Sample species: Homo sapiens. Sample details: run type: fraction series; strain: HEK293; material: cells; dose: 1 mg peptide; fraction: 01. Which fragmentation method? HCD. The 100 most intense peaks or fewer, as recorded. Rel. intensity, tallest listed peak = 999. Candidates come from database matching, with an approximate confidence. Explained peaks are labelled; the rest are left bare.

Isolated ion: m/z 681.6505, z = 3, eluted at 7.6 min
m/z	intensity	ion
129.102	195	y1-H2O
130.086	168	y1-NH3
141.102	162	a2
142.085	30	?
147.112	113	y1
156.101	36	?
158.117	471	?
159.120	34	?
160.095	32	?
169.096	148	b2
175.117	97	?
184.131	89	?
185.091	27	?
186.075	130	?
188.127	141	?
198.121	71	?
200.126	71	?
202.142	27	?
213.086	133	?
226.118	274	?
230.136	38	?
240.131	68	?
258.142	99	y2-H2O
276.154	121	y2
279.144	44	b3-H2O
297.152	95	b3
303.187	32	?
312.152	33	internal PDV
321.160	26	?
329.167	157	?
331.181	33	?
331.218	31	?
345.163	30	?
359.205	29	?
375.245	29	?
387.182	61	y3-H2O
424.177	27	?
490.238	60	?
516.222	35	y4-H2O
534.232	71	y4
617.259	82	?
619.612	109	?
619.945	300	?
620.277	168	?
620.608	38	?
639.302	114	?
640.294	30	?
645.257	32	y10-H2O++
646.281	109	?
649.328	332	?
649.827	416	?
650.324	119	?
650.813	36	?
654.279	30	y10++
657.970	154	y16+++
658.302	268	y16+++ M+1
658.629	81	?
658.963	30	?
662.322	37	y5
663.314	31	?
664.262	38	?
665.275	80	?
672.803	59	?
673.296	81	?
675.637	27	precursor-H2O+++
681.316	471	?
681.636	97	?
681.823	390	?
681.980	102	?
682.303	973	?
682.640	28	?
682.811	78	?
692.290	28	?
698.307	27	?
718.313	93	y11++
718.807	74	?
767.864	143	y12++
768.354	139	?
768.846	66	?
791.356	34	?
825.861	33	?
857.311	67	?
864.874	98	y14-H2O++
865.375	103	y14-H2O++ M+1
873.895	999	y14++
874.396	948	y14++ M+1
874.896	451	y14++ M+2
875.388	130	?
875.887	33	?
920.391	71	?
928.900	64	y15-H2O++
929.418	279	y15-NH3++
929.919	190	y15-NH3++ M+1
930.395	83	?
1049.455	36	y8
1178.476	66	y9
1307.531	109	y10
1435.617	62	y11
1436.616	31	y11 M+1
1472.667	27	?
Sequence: APQPDVKEEEEEKEEEK (confidence 0.99)
Error: -1.5 ppm | Intensity explained: 43% | Bonds covered: 12 of 16 | Protein match: Calnexin (CANX, P27824) | Species: Homo sapiens | Observed mass: 2041.930 Da | Residues the ladder does not order: P4-D5